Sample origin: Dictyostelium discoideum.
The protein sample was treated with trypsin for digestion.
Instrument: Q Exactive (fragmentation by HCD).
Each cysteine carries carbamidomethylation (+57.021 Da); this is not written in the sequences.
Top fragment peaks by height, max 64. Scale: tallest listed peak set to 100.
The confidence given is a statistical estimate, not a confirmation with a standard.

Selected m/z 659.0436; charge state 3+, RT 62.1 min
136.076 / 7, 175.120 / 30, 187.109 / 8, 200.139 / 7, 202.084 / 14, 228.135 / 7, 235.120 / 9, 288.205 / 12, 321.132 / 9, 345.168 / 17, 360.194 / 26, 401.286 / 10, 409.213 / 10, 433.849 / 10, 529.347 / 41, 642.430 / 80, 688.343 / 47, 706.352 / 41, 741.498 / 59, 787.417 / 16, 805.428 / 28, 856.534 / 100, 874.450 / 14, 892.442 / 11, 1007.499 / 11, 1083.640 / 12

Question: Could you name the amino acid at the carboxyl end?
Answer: It is arginine (R).

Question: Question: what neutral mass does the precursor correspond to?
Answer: 1974.109 Da = 3 × (m/z − 1.00728).

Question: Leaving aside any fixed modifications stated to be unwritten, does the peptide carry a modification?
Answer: Modifications to report: none.

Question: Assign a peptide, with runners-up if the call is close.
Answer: HPQIETVSNLDVLQILR, probability 0.99

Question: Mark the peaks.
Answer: y1 (175.120), int VS (187.109), int NL-28 (200.139), int SN (202.084), int NL (228.135), b2 (235.120), y2 (288.205), b3-18 (345.168), y3 (401.286), y4 (529.347), y5 (642.430), b6-18 (688.343), b6 (706.352), y6 (741.498), b7-18 (787.417), b7 (805.428), y7 (856.534), b8-18 (874.450), b8 (892.442), y9 (1083.640)

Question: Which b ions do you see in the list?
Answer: b2, b6, b7 and b8.